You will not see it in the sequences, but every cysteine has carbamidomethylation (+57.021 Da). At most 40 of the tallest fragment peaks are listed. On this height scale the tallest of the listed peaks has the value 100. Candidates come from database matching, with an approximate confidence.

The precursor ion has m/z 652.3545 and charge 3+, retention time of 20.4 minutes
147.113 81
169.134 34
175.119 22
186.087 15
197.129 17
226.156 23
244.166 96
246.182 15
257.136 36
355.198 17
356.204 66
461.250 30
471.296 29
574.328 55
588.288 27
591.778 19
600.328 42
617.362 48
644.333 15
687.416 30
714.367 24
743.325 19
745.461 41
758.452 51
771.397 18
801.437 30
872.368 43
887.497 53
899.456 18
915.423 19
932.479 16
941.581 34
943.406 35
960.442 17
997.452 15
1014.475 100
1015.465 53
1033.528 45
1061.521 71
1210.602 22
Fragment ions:
| m/z | ion |
|---|---|
| 147.113 | y1 |
| 169.134 | int. VP-CO |
| 186.087 | int. GQ |
| 197.129 | int. VP |
| 246.182 | y2 |
| 257.136 | b2 |
| 356.204 | b3 |
| 471.296 | y9++ |
| 600.328 | b5 |
| 617.362 | y6 |
| 714.367 | b6 |
| 745.461 | y7 |
| 771.397 | b7 |
| 899.456 | b8 |
| 941.581 | y9 |
| 997.452 | b9-NH3 |
| 1014.475 | b9 |
| 1210.602 | b11 |
Likeliest peptide: (+43.01)-GRVPFNGQDPVKGQVSVK
Confidence: 99%
Close rivals: none found
PTMs: carbamylation on the N-terminus; Elemental formula: C85H139N27O26; Calculated mass: 1954.0385 Da; Matched intensity: 45%; Bonds covered: 11 of 17; Taxon: Homo sapiens; Observed mass: 1954.042 Da

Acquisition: Organism of origin: Homo sapiens. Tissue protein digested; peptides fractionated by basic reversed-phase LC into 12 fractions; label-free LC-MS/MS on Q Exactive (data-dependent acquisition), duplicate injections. The sample: material: lung tissue; clinical group: lung squamous cell carcinoma tumor; method: label-free LC-MS/MS, Q Exactive, basic reversed-phase fractionation; fraction: bRPLC fraction 06. Peptides were produced with trypsin as the protease. For these spectra the fragmentation method was HCD.